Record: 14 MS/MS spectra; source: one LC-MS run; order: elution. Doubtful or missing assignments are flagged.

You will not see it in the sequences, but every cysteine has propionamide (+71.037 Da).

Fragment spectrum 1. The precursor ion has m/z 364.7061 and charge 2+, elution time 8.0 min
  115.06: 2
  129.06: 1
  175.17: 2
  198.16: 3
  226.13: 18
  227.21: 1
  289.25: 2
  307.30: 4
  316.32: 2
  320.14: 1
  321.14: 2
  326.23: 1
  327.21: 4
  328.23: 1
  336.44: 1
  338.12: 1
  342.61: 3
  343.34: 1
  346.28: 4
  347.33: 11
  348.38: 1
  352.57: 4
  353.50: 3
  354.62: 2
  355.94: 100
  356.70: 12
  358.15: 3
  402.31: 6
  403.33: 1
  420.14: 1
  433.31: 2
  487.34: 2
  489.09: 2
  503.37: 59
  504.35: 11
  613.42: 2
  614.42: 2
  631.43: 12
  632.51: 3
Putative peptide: no confident match

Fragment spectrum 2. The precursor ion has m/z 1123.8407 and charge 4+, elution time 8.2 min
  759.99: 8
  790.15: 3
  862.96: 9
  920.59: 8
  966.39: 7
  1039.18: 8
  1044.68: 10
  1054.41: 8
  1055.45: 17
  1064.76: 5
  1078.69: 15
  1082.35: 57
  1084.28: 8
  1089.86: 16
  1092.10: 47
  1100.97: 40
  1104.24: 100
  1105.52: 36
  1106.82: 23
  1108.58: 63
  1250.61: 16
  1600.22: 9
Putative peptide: unidentified

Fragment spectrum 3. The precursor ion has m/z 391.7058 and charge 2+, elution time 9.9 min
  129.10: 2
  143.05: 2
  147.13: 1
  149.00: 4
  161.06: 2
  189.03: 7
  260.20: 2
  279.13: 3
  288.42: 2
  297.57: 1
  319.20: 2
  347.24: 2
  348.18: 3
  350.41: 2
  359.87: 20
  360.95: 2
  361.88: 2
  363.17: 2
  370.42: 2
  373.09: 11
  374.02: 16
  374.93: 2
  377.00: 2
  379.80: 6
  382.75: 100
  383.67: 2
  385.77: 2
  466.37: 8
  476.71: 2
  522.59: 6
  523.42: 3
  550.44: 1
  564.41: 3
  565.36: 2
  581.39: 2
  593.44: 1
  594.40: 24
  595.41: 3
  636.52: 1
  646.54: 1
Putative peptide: no reliable match

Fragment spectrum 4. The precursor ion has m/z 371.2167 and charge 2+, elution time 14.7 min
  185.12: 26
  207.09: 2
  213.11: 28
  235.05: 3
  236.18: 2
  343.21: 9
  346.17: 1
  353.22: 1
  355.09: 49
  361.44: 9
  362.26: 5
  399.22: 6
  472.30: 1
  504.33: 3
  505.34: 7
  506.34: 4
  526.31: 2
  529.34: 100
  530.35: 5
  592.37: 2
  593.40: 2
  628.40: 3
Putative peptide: LVGEPAR
How sure: 80%
Explained peaks:
y3: 343.21
y5: 529.34
y6: 628.40
b2: 213.11
b4: 399.22
a2: 185.12
y5 M+1: 530.35

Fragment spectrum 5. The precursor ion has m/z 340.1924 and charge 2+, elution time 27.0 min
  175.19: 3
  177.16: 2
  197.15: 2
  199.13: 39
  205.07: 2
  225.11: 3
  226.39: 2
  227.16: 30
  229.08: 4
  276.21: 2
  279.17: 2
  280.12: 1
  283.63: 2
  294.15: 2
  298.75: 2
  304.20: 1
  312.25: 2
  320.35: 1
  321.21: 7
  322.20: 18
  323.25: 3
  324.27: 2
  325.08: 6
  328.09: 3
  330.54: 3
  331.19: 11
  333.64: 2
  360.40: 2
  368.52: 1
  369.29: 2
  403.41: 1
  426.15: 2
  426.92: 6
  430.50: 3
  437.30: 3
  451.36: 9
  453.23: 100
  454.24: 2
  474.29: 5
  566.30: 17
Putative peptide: no peptide assigned

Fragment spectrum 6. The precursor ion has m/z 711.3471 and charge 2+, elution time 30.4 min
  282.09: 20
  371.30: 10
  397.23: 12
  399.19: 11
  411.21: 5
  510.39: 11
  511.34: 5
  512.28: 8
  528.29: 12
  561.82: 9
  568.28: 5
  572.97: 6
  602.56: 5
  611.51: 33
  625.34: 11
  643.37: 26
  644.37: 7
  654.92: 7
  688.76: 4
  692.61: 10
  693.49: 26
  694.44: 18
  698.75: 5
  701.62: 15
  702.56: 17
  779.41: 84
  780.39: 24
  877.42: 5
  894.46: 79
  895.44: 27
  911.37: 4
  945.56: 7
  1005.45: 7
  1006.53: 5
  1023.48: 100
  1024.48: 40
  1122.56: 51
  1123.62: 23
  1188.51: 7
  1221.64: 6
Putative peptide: none found

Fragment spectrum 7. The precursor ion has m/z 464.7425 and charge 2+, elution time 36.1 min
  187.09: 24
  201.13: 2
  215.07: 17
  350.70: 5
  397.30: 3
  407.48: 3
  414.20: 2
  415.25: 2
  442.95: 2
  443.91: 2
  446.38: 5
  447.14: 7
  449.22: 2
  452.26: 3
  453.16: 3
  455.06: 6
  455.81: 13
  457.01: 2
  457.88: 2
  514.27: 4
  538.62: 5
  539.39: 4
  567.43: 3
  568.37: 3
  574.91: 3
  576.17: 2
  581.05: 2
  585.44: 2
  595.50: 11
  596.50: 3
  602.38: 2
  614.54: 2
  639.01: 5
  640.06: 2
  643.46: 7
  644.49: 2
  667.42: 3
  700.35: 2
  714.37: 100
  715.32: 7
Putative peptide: TLAEFGYK
How sure: 75%
Explained peaks:
y4: 514.27
y5: 643.46
y6: 714.37
b2: 215.07
b4-18: 397.30
a2: 187.09
parent-18(2+): 455.81
y5 M+1: 644.49
y6 M+1: 715.32

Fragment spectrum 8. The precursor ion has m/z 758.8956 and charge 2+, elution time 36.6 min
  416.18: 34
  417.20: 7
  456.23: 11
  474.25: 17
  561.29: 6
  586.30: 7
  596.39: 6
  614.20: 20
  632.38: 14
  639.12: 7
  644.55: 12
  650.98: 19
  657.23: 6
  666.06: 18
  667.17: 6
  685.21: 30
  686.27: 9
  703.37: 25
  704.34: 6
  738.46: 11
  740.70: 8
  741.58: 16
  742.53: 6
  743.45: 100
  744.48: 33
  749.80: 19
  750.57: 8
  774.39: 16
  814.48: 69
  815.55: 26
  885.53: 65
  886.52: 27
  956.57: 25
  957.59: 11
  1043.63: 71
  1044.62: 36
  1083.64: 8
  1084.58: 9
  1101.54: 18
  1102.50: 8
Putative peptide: no reliable match

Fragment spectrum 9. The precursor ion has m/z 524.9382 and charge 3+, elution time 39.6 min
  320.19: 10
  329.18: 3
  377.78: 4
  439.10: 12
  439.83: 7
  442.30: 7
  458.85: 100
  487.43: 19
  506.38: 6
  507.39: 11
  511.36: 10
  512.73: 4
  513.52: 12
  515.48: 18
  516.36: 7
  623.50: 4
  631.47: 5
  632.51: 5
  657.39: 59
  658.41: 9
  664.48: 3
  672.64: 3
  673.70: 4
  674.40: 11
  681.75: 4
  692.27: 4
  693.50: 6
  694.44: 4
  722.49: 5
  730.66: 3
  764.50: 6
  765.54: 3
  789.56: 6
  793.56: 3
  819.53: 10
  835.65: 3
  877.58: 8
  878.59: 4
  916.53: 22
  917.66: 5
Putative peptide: RGDLSQPPEGIFEK
How sure: 90%
Explained peaks:
y6: 722.49
y7: 819.53
y8: 916.53
y8(2+): 458.85
b3: 329.18
b4: 442.30
b6: 657.39
b7(2+): 377.78
b5-18: 511.36
b6-18(2+): 320.19
b6 M+1: 658.41
y8 M+1: 917.66

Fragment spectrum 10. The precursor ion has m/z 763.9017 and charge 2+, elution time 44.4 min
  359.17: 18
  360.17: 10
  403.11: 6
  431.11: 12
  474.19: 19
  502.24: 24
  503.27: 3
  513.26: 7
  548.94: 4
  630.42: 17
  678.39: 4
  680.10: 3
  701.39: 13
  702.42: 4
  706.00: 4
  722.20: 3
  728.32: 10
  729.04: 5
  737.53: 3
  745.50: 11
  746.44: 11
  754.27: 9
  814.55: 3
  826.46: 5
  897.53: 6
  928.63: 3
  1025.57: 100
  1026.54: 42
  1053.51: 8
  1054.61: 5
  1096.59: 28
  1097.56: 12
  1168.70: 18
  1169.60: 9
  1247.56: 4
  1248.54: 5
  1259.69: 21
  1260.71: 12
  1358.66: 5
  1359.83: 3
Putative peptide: unidentified

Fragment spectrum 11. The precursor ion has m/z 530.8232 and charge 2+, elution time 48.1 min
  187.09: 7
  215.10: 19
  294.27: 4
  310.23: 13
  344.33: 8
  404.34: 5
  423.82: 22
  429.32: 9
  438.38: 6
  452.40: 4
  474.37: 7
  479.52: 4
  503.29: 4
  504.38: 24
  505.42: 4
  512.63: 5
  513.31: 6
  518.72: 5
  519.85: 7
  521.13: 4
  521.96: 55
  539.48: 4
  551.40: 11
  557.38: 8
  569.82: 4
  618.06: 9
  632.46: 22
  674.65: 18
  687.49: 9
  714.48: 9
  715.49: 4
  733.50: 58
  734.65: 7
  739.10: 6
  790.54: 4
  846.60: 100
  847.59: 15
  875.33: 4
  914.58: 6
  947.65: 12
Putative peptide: ITITQPLFK
How sure: 99%
Explained peaks:
y2: 294.27
y4: 504.38
y5: 632.46
y6: 733.50
y7: 846.60
y7(2+): 423.82
y8: 947.65
y8(2+): 474.37
b2: 215.10
b4: 429.32
b5: 557.38
b8: 914.58
b3-18: 310.23
b5-18: 539.48
parent-18(2+): 521.96
y4 M+1: 505.42
y6 M+1: 734.65
y7 M+1: 847.59

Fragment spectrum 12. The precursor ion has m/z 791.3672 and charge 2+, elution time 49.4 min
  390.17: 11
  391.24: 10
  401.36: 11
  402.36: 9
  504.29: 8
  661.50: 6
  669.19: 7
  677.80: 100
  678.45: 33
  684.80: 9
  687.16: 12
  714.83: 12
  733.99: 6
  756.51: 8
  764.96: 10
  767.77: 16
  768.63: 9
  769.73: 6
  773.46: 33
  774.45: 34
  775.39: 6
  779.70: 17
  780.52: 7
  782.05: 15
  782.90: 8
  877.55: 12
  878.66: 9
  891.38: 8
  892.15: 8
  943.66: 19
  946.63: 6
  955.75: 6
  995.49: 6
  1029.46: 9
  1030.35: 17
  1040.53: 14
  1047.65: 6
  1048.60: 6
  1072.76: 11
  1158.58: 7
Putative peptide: unknown

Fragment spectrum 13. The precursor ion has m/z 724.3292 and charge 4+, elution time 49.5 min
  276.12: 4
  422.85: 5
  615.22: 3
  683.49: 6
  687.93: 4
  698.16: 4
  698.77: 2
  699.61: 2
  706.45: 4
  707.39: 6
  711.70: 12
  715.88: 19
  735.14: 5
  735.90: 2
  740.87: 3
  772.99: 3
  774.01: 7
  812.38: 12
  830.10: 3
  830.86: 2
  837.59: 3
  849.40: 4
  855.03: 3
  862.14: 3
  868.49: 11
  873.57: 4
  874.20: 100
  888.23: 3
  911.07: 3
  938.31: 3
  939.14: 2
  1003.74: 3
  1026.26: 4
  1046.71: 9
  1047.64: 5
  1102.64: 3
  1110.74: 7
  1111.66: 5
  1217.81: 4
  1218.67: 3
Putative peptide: FQGQDVESETTEFYKFNGYHQSPR
How sure: 65%
Explained peaks:
y7(2+): 422.85
y18(2+): 1110.74
y20(2+): 1217.81
y20(3+): 812.38
y22(3+): 874.20
b2: 276.12

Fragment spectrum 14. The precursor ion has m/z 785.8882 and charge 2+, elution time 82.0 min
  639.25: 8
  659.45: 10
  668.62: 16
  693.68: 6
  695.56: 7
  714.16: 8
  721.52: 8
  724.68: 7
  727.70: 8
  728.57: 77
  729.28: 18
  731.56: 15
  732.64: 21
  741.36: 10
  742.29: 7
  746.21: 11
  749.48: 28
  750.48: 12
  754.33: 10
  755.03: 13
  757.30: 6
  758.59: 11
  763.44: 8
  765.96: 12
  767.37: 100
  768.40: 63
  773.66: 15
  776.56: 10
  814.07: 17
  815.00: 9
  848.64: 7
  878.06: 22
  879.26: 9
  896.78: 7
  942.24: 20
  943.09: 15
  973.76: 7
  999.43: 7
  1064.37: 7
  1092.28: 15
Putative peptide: unidentified

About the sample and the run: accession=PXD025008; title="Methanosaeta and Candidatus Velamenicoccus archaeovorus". The sample: run type: fraction series; organism: Methanosaeta and Candidatus Velamenicoccus archaeovorus (enrichment culture); material: cells; medium: methanogenic medium with limonene as carbon source; extract: 10 000 S pellet (10kS cells); fraction: gel slice 04. The enzyme used for digestion was trypsin. Fragment spectra were generated by CID and measured on LTQ Orbitrap Velos. MS2 resolution: low (0.5 m/z tolerance).